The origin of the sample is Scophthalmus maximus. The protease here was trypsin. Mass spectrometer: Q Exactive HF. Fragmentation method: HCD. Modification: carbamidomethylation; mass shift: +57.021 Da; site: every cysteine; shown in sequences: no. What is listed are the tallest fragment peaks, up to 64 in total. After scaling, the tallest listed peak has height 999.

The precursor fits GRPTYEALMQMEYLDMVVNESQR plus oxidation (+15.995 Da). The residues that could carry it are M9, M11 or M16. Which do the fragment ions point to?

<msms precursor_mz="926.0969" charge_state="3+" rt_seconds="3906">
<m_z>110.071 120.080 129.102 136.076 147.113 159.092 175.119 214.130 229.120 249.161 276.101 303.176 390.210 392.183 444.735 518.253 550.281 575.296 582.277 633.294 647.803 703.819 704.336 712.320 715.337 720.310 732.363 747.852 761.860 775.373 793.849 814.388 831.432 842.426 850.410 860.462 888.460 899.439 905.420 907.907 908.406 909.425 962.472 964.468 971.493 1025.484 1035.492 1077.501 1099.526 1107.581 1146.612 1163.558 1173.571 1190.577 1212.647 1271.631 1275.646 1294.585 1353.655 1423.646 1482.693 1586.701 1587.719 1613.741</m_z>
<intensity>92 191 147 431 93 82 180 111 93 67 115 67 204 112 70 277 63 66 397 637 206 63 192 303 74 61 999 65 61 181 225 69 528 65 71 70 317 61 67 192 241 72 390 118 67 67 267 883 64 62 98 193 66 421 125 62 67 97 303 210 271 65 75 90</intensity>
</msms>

For b9²⁺ at 518.253, b10²⁺ at 582.277 and b9 at 1035.492, M9 gives a match and placement on M11 gives none. b10²⁺ at 582.277, y9 at 1077.501 and y10 at 1190.577 can be matched with the modification on M9, but not with it on M16. Site assignment: M9 (GRPTYEALM(ox)QMEYLDMVVNESQR).

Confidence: confident, 99%
Ion assignments:
y6: 732.363
y9: 1077.501
y5: 633.294
y7: 831.432
immonium Y: 136.076
y10: 1190.577
b10²⁺: 582.277
y8: 962.472
b8: 888.460
b12²⁺: 712.320
y11: 1353.655
b9²⁺: 518.253
y12: 1482.693
b9: 1035.492
b15²⁺ 13C: 908.406
b13²⁺: 793.849
b12: 1423.646
b11²⁺: 647.803
y3: 390.210
b10: 1163.558
b6: 704.336
b15²⁺: 907.907
b7: 775.373
y1: 175.119
internal M(ox)Q: 276.101
internal YLD: 392.183
b2: 214.130
b11: 1294.585
internal LD: 229.120
y13: 1613.741
y6-NH3: 715.337
b8²⁺: 444.735
a8: 860.462
b9-CH4SO: 971.493
y2: 303.176
b5: 575.296
y10-NH3: 1173.571
b13: 1586.701
b12-NH3²⁺: 703.819